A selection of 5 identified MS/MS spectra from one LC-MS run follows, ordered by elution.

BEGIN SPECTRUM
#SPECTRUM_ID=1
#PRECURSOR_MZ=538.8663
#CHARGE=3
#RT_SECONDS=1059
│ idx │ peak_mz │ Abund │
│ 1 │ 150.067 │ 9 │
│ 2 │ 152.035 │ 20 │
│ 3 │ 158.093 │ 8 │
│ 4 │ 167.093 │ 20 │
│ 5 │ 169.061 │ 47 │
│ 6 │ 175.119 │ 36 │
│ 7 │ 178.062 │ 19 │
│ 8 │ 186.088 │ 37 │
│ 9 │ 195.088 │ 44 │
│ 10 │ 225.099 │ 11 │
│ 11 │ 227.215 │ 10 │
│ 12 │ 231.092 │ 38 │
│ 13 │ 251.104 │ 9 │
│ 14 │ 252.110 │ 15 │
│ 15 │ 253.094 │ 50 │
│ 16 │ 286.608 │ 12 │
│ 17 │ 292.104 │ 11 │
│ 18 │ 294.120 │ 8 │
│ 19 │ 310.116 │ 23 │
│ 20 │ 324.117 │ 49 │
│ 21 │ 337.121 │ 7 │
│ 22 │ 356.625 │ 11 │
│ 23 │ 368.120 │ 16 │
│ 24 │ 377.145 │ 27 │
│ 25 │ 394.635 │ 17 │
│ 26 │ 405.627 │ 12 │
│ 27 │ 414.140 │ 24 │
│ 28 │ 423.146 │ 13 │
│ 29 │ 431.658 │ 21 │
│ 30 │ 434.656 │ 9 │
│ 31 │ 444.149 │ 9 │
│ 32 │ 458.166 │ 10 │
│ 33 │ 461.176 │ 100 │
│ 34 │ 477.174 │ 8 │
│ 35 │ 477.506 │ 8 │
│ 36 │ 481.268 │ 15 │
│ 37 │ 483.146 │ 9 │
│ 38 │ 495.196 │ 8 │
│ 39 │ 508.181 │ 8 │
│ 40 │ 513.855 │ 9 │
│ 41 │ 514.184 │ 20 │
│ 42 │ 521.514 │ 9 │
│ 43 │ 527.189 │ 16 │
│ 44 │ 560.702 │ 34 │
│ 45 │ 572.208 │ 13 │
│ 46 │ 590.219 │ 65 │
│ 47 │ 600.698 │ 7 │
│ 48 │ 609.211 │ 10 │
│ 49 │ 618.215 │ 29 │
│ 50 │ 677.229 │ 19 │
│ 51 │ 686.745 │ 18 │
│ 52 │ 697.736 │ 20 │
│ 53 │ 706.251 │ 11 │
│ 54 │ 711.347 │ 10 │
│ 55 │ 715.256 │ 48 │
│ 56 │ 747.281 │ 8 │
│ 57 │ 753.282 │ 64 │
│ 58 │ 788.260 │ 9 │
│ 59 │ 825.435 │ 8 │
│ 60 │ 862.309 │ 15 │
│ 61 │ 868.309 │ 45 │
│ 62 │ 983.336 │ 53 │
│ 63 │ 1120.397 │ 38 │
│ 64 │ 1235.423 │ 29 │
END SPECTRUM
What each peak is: 158.093 is y1-NH3, 167.093 is a2, 175.119 is y1, 195.088 is b2, 225.099 is internal HD-CO, 231.092 is y3++, 253.094 is internal HD, 286.608 is y4-H2O++, 310.116 is internal GHD, 324.117 is y2, 377.145 is y5++, 434.656 is y6++, 444.149 is y3-NH3, 461.176 is y3, 572.208 is y4-H2O, 590.219 is y4, 753.282 is y5, 868.309 is y6
Peptide call: HGHDHYDYEHC[+45.9877]R
Probability correct: 0.85

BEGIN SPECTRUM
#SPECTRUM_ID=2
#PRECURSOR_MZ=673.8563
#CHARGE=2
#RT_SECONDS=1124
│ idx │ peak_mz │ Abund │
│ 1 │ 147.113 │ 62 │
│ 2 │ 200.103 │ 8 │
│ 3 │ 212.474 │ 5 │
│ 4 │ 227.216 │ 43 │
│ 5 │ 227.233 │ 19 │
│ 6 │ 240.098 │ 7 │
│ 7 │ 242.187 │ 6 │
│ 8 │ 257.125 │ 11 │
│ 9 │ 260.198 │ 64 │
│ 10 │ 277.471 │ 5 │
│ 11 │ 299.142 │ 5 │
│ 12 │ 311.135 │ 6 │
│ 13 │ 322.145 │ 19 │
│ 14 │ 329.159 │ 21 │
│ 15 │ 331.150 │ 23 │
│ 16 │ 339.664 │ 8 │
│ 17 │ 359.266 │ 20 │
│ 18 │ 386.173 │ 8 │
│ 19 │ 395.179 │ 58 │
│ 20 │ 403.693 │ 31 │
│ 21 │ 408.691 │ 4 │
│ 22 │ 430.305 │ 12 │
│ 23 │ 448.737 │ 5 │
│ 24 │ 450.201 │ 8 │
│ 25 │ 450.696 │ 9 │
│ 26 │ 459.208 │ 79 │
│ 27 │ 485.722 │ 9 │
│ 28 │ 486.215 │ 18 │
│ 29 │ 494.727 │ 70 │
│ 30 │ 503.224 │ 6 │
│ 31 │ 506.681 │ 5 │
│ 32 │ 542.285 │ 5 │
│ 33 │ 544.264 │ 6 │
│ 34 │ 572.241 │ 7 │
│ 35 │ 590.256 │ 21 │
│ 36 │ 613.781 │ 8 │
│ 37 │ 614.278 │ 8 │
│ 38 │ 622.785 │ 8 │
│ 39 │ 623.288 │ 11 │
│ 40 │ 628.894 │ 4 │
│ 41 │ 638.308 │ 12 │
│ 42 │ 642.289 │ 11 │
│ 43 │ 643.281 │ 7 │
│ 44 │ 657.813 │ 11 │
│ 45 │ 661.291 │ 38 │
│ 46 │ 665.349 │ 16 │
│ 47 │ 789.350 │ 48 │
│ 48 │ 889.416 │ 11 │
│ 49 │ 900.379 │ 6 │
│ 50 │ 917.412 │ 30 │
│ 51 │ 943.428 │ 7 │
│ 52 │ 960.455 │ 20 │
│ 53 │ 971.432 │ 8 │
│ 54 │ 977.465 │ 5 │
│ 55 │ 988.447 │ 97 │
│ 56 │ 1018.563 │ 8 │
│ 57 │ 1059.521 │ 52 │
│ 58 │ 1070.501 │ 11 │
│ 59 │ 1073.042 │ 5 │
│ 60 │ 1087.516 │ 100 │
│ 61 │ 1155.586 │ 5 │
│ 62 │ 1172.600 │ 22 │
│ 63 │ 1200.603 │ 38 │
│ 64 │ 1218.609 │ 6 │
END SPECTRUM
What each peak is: 147.113 is y1, 200.103 is internal AQ, 242.187 is y2-H2O, 257.125 is internal QQ, 260.198 is y2, 322.145 is b7-H2O++, 329.159 is b3, 331.150 is b7++, 359.266 is y3, 386.173 is b8-H2O++, 395.179 is b8++, 430.305 is y4, 450.201 is b9-H2O++, 450.696 is b9-NH3++, 459.208 is b9++, 485.722 is b10-H2O++, 486.215 is b10-NH3++, 494.727 is b10++, 503.224 is b5, 544.264 is b11++, 572.241 is b6-H2O, 590.256 is b6, 643.281 is b7-H2O, 661.291 is b7, 665.349 is precursor-NH3++, 789.350 is b8, 889.416 is a9, 900.379 is b9-NH3, 917.412 is b9, 960.455 is a10, 971.432 is b10-NH3, 988.447 is b10, 1018.563 is y10, 1059.521 is a11, 1070.501 is b11-NH3, 1087.516 is b11, 1172.600 is y12-H2O, 1200.603 is b12
Peptide call: RGDSSSAQQAVLK
Probability correct: 0.99
Calculated monoisotopic mass: 1345.6950 Da

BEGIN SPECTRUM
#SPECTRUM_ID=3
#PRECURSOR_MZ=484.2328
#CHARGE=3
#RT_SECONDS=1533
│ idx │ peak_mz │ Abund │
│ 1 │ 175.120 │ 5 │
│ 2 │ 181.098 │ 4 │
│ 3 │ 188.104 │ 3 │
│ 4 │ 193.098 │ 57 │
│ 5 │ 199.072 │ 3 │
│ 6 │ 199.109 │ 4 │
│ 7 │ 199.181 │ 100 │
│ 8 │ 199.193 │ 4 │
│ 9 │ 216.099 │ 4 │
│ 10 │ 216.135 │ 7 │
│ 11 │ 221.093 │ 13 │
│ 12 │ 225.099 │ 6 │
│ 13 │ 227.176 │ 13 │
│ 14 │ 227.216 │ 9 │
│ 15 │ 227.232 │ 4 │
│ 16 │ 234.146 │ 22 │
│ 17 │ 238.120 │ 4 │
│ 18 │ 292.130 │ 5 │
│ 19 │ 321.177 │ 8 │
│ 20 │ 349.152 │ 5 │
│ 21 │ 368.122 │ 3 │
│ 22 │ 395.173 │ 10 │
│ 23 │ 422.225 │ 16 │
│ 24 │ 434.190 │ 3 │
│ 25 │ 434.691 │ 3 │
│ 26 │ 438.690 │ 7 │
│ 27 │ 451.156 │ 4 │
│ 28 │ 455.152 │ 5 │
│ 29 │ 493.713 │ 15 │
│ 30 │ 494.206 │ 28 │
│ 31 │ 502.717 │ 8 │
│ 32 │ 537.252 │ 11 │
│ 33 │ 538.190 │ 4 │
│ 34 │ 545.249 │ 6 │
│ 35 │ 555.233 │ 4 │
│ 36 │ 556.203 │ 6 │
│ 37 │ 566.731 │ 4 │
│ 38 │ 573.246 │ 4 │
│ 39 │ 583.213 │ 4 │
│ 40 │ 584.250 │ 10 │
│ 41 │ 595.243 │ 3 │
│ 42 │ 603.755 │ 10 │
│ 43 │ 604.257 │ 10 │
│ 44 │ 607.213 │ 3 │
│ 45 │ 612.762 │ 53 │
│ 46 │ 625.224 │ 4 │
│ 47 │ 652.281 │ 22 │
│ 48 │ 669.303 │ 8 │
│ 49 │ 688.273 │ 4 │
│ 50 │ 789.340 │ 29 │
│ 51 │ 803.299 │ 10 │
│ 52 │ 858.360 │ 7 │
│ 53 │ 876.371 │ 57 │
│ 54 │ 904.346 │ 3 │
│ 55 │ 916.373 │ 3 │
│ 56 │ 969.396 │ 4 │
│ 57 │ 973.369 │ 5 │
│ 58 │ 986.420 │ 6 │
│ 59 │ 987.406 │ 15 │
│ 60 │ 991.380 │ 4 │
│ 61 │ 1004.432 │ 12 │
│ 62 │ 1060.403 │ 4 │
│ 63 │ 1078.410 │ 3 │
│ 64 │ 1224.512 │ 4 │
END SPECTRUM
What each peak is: 188.104 is internal QS-CO, 193.098 is internal GY-CO, 199.181 is a2, 216.099 is internal QS, 216.135 is y2-H2O, 221.093 is internal GY, 225.099 is internal SH, 227.176 is b2, 234.146 is y2, 292.130 is internal YQ, 321.177 is y3, 349.152 is internal GYQ, 368.122 is internal HDD, 395.173 is y7++, 422.225 is y4, 438.690 is y8++, 455.152 is internal SHDD, 493.713 is y9-H2O++, 494.206 is y9-NH3++, 502.717 is y9++, 537.252 is y5, 584.250 is y10++, 603.755 is y11-H2O++, 604.257 is y11-H2O++ iso1, 612.762 is y11++, 652.281 is y6, 669.303 is y12++, 789.340 is y7, 858.360 is y8-H2O, 876.371 is y8, 986.420 is y9-H2O, 987.406 is y9-NH3, 1004.432 is y9, 1224.512 is y11
Peptide call: LIGYQSHDDTSSK
Probability correct: 0.99
Calculated monoisotopic mass: 1449.6736 Da

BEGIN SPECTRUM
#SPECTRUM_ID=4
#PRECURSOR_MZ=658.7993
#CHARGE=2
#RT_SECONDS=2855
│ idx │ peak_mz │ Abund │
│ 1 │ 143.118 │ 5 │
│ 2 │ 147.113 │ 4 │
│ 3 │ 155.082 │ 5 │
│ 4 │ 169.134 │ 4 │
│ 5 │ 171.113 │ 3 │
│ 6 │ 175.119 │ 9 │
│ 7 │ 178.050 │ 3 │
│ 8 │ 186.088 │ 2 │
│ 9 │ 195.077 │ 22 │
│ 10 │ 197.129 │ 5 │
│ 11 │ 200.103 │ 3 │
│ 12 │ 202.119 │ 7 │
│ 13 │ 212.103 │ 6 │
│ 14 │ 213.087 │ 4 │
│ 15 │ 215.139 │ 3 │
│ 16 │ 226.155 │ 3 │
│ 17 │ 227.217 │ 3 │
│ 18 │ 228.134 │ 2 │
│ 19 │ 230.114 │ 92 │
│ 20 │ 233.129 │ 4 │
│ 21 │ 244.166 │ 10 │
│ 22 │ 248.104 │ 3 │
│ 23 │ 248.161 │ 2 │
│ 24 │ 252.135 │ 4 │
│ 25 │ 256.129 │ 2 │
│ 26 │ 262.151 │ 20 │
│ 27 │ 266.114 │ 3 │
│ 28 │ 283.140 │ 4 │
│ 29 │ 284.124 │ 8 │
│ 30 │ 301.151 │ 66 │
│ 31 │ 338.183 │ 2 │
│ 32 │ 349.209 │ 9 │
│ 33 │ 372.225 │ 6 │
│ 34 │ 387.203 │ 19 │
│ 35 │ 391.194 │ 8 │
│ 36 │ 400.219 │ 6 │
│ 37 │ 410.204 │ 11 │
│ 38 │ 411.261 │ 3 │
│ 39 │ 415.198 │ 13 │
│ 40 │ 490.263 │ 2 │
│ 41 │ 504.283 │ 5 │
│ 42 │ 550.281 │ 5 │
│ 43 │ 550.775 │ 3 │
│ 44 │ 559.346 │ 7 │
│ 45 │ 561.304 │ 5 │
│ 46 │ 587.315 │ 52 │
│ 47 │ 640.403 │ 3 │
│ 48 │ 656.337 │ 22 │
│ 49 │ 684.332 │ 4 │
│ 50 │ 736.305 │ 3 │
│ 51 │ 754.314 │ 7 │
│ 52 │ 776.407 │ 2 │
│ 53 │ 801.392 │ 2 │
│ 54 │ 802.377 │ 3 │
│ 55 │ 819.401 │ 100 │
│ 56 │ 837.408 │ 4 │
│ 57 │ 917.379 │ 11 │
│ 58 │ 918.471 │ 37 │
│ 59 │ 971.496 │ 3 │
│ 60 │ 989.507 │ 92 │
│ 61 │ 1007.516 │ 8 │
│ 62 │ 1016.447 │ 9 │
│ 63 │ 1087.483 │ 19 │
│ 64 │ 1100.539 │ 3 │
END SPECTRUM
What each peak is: 143.118 is internal AV-CO, 169.134 is internal PV-CO, 171.113 is internal AV, 175.119 is y1, 197.129 is internal PV, 200.103 is internal QA, 202.119 is a2, 212.103 is b2-H2O, 213.087 is b2-NH3, 230.114 is b2, 262.151 is y2, 283.140 is b3-H2O, 284.124 is b3-NH3, 301.151 is b3, 372.225 is a4, 391.194 is y3, 400.219 is b4, 410.204 is y7-H3PO4++, 490.263 is y4, 587.315 is y5, 656.337 is y6-H3PO4, 736.305 is y6-H2O, 754.314 is y6, 819.401 is y7-H3PO4, 917.379 is y7, 918.471 is y8-H3PO4, 989.507 is y9-H3PO4, 1016.447 is y8, 1087.483 is y9
Peptide call: TQAVYS[+79.9663]PVESR
Probability correct: 0.99
Calculated monoisotopic mass: 1315.5809 Da

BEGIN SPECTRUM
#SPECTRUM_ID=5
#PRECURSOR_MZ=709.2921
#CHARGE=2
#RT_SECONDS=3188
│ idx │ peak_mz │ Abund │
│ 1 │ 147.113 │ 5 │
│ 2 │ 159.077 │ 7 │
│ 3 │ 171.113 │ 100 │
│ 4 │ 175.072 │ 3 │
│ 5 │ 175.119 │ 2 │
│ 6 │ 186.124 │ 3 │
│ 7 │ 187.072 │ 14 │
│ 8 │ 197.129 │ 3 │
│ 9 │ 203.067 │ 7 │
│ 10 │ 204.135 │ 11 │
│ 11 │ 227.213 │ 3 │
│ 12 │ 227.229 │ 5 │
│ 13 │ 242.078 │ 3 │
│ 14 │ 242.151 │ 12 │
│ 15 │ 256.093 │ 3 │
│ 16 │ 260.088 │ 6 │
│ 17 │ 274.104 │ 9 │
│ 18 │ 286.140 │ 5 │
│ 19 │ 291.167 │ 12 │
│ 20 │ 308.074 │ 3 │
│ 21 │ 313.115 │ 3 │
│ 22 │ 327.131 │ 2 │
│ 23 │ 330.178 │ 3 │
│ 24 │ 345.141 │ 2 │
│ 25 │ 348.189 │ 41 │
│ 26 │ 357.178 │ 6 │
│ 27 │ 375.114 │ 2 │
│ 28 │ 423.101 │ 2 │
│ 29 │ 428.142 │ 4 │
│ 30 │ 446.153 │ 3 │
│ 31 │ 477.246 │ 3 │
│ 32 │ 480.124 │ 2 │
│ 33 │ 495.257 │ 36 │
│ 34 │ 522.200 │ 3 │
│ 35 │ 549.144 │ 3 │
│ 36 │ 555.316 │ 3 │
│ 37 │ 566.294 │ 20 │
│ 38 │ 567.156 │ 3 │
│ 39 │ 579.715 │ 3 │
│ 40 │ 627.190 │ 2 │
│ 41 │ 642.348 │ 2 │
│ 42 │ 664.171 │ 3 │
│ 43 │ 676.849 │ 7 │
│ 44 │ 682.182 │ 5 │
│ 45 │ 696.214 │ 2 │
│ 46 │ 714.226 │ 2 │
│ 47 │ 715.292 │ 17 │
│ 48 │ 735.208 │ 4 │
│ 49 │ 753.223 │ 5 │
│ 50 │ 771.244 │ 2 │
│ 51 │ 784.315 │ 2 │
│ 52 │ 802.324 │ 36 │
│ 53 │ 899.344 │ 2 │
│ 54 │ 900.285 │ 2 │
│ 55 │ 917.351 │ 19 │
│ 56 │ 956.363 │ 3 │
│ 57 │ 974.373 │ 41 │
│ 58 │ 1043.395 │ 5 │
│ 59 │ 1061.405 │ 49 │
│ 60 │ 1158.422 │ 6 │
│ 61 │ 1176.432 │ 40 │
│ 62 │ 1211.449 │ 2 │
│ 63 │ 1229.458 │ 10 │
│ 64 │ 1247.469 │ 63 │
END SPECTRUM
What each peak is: 147.113 is y1, 159.077 is internal AD-CO, 171.113 is b2, 175.072 is internal DS-CO, 186.124 is y2-H2O, 187.072 is internal AD, 203.067 is internal DS, 204.135 is y2, 242.078 is internal DSG-H2O, 242.151 is b3, 256.093 is internal ADS-H2O, 260.088 is internal DSG, 274.104 is internal ADS, 286.140 is internal VAD, 291.167 is y3, 308.074 is internal SC[+45.9877]A, 330.178 is y4-H2O, 348.189 is y4, 357.178 is b4, 375.114 is internal DSGD, 423.101 is internal DSC[+45.9877]A, 477.246 is y5-H2O, 495.257 is y5, 522.200 is y11-H2O++, 566.294 is y6, 579.715 is y12-H2O++, 715.292 is y7, 784.315 is y8-H2O, 802.324 is y8, 899.344 is y9-H2O, 917.351 is y9, 956.363 is y10-H2O, 974.373 is y10, 1043.395 is y11-H2O, 1061.405 is y11, 1158.422 is y12-H2O, 1176.432 is y12, 1229.458 is y13-H2O, 1247.469 is y13
Peptide call: AVADSGDSC[+45.9877]AFGSGK
Probability correct: 0.90

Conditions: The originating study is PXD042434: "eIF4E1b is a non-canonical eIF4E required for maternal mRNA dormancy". The biological material was derived from Danio rerio. Peptides were generated by digestion with trypsin. Acquired with HCD fragmentation.